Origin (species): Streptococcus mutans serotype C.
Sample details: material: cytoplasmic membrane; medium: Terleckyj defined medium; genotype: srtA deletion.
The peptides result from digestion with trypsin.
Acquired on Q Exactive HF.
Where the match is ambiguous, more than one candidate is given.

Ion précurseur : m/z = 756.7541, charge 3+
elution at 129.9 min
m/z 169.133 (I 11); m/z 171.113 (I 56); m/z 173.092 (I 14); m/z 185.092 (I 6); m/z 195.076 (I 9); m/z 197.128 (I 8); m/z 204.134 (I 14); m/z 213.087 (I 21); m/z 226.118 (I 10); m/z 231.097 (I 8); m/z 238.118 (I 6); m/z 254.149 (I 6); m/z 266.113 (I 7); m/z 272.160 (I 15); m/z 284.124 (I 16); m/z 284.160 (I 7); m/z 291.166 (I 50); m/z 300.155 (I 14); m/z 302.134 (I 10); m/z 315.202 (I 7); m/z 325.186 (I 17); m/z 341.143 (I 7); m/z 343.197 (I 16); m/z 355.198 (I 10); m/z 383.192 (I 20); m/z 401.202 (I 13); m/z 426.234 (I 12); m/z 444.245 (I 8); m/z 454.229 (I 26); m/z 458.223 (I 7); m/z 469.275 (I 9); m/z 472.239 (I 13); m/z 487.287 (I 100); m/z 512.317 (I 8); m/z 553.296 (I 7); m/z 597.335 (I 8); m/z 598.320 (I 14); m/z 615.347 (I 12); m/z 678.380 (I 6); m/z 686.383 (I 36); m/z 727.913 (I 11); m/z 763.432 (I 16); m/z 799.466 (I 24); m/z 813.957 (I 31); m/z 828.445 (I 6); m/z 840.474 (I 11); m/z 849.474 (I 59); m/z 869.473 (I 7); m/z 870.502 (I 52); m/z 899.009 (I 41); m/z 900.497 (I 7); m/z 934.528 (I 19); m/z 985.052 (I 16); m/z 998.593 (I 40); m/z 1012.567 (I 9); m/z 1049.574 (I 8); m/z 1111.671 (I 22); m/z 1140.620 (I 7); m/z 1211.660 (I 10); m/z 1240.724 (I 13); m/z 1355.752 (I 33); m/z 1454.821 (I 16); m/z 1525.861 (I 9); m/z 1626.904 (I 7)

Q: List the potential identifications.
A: GIETAVATAVDELKAIAQPVSGK
Estimated confidence: confident, 99%

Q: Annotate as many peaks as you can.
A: y2 +GK (204.134) | y3 +S (291.166) | y5 +PV (487.287) | y6 +Q (615.347) | y7 +A (686.383) | y8 +I (799.466) | y9 +A (870.502) | y10 +K (998.593) | y12 +EL (1240.724) | y13 +D (1355.752) | y13^2 (678.380) | y14 +V (1454.821) | y14^2 (727.913) | y15 +A (1525.861) | y15^2 (763.432) | y16 +T (1626.904) | y16^2 (813.957) | y17^2 +A (849.474) | y18^2 +V (899.009) | y19^2 +A (934.528) | y20^2 +T (985.052) | y21^2 +E (1049.574) | b2 +GI (171.113) | b3 +E (300.155) | b4 +T (401.202) | b5 +A (472.239) | y5-H2O (469.275) | y6-H2O (597.335) | y6-NH3 (598.320) | y17-H2O^2 (840.474) | b4-H2O (383.192) | b5-H2O (454.229) | b6-H2O (553.296) | a3 (272.160) | a5 (444.245) | int. PV-CO (169.133) | int. TA (173.092) | int. PV (197.128) | int. ET-H2O (213.087) | int. QP (226.118) | int. ET (231.097) | int. ETA-H2O (284.124) | int. PVS (284.160) | int. ETA (302.134) | int. QPV (325.186) | int. TAVA (343.197)

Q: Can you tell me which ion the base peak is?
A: The signal at m/z 487.287 is annotated y5: the last 5 residues (PVSGK), charge 1+.